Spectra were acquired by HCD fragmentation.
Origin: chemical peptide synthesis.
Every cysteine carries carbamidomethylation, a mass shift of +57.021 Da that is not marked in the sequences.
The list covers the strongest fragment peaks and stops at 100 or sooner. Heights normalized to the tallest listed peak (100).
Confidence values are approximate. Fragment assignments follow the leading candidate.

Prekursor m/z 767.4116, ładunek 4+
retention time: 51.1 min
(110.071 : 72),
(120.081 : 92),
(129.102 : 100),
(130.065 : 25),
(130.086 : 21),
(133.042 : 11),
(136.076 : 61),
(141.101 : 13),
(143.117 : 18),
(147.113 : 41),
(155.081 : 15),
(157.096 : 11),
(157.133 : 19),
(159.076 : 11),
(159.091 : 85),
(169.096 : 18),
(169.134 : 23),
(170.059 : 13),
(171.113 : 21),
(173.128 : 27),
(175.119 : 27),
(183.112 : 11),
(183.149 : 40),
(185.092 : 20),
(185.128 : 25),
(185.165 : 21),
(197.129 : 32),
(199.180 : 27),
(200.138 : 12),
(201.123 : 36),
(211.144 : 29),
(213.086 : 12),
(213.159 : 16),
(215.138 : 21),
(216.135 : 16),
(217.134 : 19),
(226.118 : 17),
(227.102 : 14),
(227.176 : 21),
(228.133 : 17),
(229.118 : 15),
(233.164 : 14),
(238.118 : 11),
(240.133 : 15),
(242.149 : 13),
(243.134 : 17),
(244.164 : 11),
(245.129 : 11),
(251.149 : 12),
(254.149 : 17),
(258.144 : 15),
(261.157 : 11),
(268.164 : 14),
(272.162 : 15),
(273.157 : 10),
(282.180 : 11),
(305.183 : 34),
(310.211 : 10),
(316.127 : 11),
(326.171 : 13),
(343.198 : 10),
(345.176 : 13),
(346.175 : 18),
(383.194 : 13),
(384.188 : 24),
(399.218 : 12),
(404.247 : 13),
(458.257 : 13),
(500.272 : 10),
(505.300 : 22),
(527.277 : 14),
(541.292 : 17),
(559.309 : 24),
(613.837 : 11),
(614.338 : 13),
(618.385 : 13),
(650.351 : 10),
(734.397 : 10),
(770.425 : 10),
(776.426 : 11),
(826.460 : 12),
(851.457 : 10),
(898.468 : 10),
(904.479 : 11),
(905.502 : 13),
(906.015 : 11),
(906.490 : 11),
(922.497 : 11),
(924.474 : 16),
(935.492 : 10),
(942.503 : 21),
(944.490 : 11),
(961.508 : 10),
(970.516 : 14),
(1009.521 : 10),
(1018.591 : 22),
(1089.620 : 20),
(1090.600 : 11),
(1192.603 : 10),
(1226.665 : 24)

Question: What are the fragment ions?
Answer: 147.113 [y1+], 305.183 [y3+], 404.247 [y4+], 505.300 [y5+], 618.385 [y6+], 1018.591 [y10+], 1089.620 [y11+], 1226.665 [y12+], 613.837 [y12++], 826.460 [y16++], 905.502 [y18++], 216.135 [b2+], 345.176 [b3+], 458.257 [b4+], 559.309 [b5+], 942.503 [b9+], 129.102 [y1-H2O+], 130.086 [y1-NH3+], 200.138 [y2-H2O+], 201.123 [y2-NH3+], 961.508 [y19-NH3++], 541.292 [b5-H2O+], 924.474 [b9-H2O+], 240.133 [internal VSA-H2O], 254.149 [internal ASL-H2O], 258.144 [internal VSA], 272.162 [internal ASL], 343.198 [internal ASLA], 384.188 [internal PSAQ], 110.071 [immonium H], 159.091 [immonium W], 614.338 [y12++ 13C]

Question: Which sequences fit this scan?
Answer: SKELTPSAQWEASLALQHASEALLTVSAK (99%)

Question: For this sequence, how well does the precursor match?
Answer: The calculated m/z equals 767.4081; accordingly, the error equals +4.5 ppm.